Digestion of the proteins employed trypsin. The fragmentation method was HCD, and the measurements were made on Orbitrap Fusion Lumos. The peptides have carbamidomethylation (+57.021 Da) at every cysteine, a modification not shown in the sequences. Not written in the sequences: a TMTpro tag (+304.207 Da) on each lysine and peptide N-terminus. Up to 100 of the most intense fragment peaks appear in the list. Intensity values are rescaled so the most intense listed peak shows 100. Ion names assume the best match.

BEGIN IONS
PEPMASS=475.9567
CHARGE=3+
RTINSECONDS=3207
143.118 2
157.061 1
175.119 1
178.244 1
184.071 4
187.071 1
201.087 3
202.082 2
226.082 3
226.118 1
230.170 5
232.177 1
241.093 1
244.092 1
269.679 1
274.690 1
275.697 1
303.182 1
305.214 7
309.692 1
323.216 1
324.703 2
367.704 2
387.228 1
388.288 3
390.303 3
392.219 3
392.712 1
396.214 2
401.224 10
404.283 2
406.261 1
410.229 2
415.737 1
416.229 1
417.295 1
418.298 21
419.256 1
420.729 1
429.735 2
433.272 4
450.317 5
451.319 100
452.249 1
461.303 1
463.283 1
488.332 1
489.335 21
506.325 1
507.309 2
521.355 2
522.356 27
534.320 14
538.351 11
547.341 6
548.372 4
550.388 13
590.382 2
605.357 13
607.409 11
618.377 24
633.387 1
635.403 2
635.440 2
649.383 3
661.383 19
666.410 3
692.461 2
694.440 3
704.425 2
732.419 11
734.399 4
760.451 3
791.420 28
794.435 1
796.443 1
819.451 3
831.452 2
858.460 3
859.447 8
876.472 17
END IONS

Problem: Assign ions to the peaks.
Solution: 187.071 -> internal EG, 201.087 -> internal AE, 305.214 -> tag ion, 406.261 -> b1, 451.319 -> y1, 463.283 -> b2, 506.325 -> a3, 522.356 -> y2, 534.320 -> b3, 605.357 -> b4, 635.440 -> y3, 692.461 -> y4, 734.399 -> b5, 791.420 -> b6

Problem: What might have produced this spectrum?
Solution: {"TGAAEGLAK": "high"}

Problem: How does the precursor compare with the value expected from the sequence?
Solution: theoretical_mz=475.9568; error=-0.1 ppm.

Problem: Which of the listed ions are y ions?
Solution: y1, y2, y3 and y4.

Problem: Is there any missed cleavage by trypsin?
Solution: The peptide contains none.